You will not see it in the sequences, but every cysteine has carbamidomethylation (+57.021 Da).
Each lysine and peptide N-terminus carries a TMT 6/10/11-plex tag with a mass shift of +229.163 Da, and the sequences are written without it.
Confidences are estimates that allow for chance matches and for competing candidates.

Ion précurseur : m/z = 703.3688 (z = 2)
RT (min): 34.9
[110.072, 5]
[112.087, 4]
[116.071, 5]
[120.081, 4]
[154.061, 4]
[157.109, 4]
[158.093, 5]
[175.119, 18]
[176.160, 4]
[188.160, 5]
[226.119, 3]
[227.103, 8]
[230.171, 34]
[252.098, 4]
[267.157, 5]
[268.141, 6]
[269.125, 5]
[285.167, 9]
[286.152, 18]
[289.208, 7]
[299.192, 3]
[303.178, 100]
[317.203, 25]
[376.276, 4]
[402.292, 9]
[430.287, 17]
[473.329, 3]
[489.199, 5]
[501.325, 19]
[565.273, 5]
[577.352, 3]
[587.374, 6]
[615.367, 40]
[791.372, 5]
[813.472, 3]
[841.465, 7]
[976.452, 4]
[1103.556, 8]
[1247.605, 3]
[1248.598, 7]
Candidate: SIANPEFDQR
ID confidence: secure, 99%
Modifications: only the fixed ones
Molecular formula: C58[13C]4H97N16[15N]O20
Monoisotopic mass: 1404.7200 Da
Precursor mass error: +2.1 ppm
Share of listed intensity explained: 85%
Bond coverage: 7 of 9
Neutral mass: 1404.723 Da
Annotation:
immonium R-NH3 112.087
immonium F 120.081
y1-H2O 157.109
y1-NH3 158.093
y1 175.119
internal PE 227.103
whole tag 230.171
y2-H2O 285.167
y2-NH3 286.152
a1 289.208
y2 303.178
b1 317.203
a2 402.292
b2 430.287
a3 473.329
internal PEFD 489.199
b3 501.325
y4 565.273
a4 587.374
b4 615.367
y6 791.372
a6 813.472
b6 841.465
y8 976.452
b8 1103.556

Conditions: Origin (species): Mus musculus. Recorded for this sample: strain: C57BL/6 background; material: tibialis anterior muscle; health: mixed: healthy and Duchenne muscular dystrophy models; time: 16 weeks of age; multiplexed genotypes: wild type, mdx, mdx52 (3 mice each); fraction: IEF fraction 40. The proteins were cleaved with trypsin. Spectra from Q Exactive, fragmentation method HCD.